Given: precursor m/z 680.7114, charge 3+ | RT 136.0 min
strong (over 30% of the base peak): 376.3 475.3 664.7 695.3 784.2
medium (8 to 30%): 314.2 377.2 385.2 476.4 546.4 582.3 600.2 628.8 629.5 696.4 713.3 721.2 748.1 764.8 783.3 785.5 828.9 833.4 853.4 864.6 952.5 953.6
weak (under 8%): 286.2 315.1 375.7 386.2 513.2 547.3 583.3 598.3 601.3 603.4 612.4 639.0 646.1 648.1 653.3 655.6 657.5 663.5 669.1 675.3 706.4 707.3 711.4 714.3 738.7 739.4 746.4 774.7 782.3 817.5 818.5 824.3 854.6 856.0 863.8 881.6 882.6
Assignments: 286.2 a3 | 314.2 b3 | 376.3 y1 | 377.2 y1 M+1 | 385.2 b4 | 386.2 b4 M+1 | 475.3 y2 | 476.4 y2 M+1 | 513.2 b5 | 546.4 y3 | 547.3 y3 M+1 | 582.3 b6-H2O | 600.2 b6 | 601.3 b6 M+1 | 628.8 y10++ | 657.5 y4-H2O | 664.7 y11++ | 675.3 y4 | 695.3 b7-H2O | 696.4 b7-H2O M+1 | 713.3 b7 | 714.3 b7 M+1 | 721.2 y12++ | 746.4 y5 | 748.1 b15++ | 764.8 y13++ | 783.3 b16++ | 817.5 y6 | 818.5 y6 M+1 | 828.9 y14++ | 833.4 b17++ | 881.6 b9 | 882.6 b9 M+1
Top candidate: [Acetyl]-GDVAQSIAPQTIAAEAVK[TMT6plex]
Estimated confidence: 99%
Close rivals: none close
Mods: acetylation on the N-terminus and a TMT 6/10/11-plex tag on K18
Formula: C86[13C]4H151N22[15N]O30
Calculated monoisotopic mass: 2039.1102 Da
Error: +1.1 ppm
Explained intensity: 72%
Cleavages seen: 13 of 17
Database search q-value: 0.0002
Protein: ornithine decarboxylase (PAPYR_3716, A0ABQ8UPN6)
Location: 2-19
Measured neutral mass: 2039.112 Da
Residues the ladder does not order: G1-V3, Q10-I12

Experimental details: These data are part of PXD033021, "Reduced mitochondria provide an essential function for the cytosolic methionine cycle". The specimen is from Paratrimastix pyriformis. Conditions of this sample: material: cells; tmt channels: differential centrifugation subcellular fractions (LOPIT). Digestion: trypsin. Instrument: Orbitrap Fusion (fragmentation by CID). MS2 resolution: low (0.5 m/z tolerance).